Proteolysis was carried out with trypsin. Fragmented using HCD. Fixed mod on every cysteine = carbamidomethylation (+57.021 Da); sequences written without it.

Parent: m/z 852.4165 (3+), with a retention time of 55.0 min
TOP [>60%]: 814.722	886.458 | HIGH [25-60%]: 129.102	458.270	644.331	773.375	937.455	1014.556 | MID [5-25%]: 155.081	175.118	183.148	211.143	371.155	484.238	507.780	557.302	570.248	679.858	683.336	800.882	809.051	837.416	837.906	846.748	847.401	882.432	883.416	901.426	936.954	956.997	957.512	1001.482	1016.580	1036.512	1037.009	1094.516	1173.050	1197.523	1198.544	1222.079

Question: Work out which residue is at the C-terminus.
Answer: Arginine, R.

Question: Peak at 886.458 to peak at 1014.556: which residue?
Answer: Spacing 128.098 -> lysine (K), residue mass 128.095.

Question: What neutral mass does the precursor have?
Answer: By the relation M = (m/z − 1.00728) × 3, M is 2554.228 Da.

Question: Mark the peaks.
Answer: 175.118 y1, 458.270 y4, 644.331 y6, 773.375 y7, 886.458 y8, 1014.556 y9, 507.780 y9(2+), 679.858 y12(2+), 837.416 y15(2+), 901.426 y16(2+), 936.954 y17(2+), 1036.512 y19(2+), 1173.050 y22(2+), 814.722 y23(3+), 211.143 b2, 484.238 b5, 683.336 b7, 882.432 b9, 1197.523 b12, 883.416 b17-17(2+), 183.148 a2, 846.748 p-17(3+), 155.081 internal-PG, 371.155 internal-PGTD, 570.248 internal-PGTDAQ, 937.455 y17(2+)+i, 1037.009 y19(2+)+i

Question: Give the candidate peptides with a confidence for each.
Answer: IPGTDAQAQAEDMNVKLEGEPSVR (confident)